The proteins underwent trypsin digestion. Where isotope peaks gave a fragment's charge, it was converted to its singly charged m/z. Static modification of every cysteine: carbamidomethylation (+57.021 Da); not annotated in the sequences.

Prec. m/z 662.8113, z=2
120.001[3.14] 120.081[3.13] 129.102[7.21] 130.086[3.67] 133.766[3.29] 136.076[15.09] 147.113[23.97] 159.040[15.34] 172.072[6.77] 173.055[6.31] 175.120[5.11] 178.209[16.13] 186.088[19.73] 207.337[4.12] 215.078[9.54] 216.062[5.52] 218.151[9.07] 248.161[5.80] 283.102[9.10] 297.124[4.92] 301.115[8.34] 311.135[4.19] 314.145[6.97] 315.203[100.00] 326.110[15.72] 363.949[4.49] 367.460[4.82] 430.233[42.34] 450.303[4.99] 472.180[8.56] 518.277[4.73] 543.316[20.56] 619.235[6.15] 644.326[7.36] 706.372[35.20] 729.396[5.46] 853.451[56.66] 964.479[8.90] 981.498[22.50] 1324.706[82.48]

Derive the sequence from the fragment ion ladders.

Neutral mass 1323.608 Da (precursor m/z 662.8113, 2+).

y ladder from the C-terminus, baseline water + proton = 19.018:
y1 147.113: +128.095 = K
y2 218.151: +71.038 = A
y3 315.203: +97.052 = P
y4 430.233: +115.030 = D
y5 543.316: +113.083 = L/I
y6 706.372: +163.056 = Y
y7 853.451: +147.079 = F
y8 981.498: +128.047 = Q
Mass difference, last y ion to MH+: 343.12 = a gap that this step does not resolve

For the b series, read from the N-terminus and start from a proton (1.007):
b1 159.040: +158.033 = D with the terminal +43.01
b2 216.062: +57.022 = G
b4 472.180: +256.118 = tentatively Q + Q

Between the cleavages of b 216.062 and y 981.498, by the precursor mass: 128.06 = Q

With a calculated mass of 1323.610 Da, (carb)-DGQQFYIDPAK is the matched peptide. These steps cannot tell L from I.

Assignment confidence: 85%
Ions assigned:
* 120.081 = immonium F
* 129.102 = y1-H2O
* 130.086 = y1-NH3
* 136.076 = immonium Y
* 147.113 = y1
* 159.040 = b1
* 186.088 = internal-GQ
* 216.062 = b2
* 218.151 = y2
* 314.145 = internal-GQQ
* 315.203 = y3
* 326.110 = b3-H2O
* 430.233 = y4
* 472.180 = b4
* 543.316 = y5
* 706.372 = y6
* 853.451 = y7
* 964.479 = y8-NH3
* 981.498 = y8